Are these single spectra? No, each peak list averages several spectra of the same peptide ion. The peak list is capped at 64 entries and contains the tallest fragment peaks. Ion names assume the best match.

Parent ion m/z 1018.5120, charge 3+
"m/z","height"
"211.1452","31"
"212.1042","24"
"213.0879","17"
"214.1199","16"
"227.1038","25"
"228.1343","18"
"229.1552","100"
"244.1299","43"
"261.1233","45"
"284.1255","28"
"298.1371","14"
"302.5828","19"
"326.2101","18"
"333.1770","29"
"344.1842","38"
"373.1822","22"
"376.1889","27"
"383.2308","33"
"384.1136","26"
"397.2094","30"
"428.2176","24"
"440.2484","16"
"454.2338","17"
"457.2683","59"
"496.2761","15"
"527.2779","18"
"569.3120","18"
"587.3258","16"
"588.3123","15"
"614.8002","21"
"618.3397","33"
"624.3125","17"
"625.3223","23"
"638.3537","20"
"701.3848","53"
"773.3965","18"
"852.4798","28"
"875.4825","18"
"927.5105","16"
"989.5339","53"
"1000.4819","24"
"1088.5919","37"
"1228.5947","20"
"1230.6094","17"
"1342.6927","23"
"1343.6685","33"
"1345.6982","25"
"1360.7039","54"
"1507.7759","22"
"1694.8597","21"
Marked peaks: 333.1770 -> y3; 373.1822 -> b4; 569.3120 -> b6-H2O; 587.3258 -> b6; 618.3397 -> y6; 701.3848 -> b7; 875.4825 -> y9; 989.5339 -> y10; 1000.4819 -> b10-H2O; 1088.5919 -> y11; 1230.6094 -> b12-NH3; 1342.6927 -> b13-H2O; 1343.6685 -> b13-NH3; 1360.7039 -> b13; 1507.7759 -> y15
Best candidate: PFGATINN(+0.98)TTQTLWFGNTVNSAVTAIDAK (more likely than not); or PFGATIN(+0.98)NTTQTLWFGNTVNSAVTAIDAK (less likely)
Protein match: Uncharacterized protein YncE (yncE, P76116); Taxon: Escherichia coli

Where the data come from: The sample material stems from Escherichia coli. Fragmentation by HCD.